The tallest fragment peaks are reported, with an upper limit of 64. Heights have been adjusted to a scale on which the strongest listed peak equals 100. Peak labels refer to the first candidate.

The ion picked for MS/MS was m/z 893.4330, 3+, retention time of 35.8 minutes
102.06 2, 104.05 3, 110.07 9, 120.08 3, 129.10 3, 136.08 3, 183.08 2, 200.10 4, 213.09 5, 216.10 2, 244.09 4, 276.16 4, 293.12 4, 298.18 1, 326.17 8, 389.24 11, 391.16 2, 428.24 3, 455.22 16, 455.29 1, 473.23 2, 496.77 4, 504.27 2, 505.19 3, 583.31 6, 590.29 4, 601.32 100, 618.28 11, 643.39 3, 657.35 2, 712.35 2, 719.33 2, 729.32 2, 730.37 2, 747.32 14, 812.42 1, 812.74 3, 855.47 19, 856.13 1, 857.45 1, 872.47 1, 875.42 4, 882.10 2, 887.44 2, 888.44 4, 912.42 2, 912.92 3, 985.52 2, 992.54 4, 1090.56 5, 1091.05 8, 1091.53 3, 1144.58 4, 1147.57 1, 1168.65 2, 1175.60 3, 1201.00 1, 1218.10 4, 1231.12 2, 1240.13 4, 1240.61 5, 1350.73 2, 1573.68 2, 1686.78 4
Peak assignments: y5 (643.39) | y7 (855.47) | y7^2 (428.24) | y8 (992.54) | y8^2 (496.77) | y19^2 (1144.58) | y20^2 (1218.10) | b2 (244.09) | b3 (391.16) | b13 (1573.68) | b14 (1686.78) | b15^2 (912.42) | a2 (216.10) | precursor-18^3 (887.44) | immonium E (102.06) | immonium M (104.05) | immonium H (110.07) | immonium F (120.08) | immonium Y (136.08) | b15^2 isotope (912.92)
Candidates:
- NEFGFDYLRDNMAIHPDQLVQR 55%
- NEFGFDYLRDNMALHPDQLVQR 30%
These differ only by I and L, which have the same mass.
Precursor neutral mass: 2677.277 Da

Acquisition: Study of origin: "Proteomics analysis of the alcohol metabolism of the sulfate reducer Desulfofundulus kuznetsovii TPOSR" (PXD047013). Material from Desulfofundulus sp. TPOSR was analysed. Digestion: trypsin. Recorded with HCD fragmentation (instrument: Orbitrap Exploris 480).